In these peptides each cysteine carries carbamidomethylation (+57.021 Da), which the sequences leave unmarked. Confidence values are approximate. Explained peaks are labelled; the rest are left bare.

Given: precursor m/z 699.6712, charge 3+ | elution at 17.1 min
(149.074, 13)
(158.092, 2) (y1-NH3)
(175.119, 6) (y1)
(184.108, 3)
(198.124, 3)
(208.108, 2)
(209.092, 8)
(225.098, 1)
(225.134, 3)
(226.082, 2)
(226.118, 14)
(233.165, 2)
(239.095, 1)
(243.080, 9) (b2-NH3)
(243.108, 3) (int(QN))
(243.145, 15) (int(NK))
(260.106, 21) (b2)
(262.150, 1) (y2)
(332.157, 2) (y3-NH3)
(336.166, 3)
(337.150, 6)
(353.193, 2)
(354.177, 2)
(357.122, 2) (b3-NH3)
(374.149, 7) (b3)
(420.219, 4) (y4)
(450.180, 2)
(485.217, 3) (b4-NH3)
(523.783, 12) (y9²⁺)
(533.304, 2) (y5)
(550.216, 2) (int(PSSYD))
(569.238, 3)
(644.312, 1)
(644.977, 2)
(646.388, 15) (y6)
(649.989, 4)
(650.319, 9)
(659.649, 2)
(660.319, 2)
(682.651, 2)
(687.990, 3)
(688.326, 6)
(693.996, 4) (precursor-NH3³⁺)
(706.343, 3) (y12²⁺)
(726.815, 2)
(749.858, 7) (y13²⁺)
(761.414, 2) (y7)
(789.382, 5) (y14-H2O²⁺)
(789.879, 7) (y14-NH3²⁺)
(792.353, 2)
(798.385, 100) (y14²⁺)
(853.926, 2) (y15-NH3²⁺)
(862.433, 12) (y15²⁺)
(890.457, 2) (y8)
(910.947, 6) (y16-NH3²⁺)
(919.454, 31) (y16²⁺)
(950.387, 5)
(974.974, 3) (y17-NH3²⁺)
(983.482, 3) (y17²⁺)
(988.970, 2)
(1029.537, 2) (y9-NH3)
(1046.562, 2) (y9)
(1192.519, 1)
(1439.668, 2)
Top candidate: MQNKPSSYDREDLLASSR 99%
Modified residues: none
Molecular formula: C86H141N27O32S
Monoisotopic mass: 2095.9957 Da
Error: -1.9 ppm
Explained intensity: 73%
Bonds covered: 14 of 17
Protein: 3-hydroxydecanoyl-[acyl-carrier-protein] dehydratase (fabA, B6ELS3)
Location: 1-18
Protein's organism: Aliivibrio salmonicida
Observed mass: 2095.992 Da
Order taken from the database: S7-D9, A15-S16

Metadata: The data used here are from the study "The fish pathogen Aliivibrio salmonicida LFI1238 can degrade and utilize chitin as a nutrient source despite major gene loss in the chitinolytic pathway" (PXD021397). Species: Aliivibrio salmonicida LFI1238. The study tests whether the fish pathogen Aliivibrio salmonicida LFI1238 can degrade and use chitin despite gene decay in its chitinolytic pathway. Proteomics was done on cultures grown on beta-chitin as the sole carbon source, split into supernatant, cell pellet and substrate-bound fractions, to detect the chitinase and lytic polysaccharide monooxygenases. The sample: strain: LFI1238; medium: minimal medium with 1% beta-chitin as sole carbon source; time: mid-exponential phase. The sample was digested using trypsin. Mass spectrometer: Q Exactive. Fragmentation method: HCD.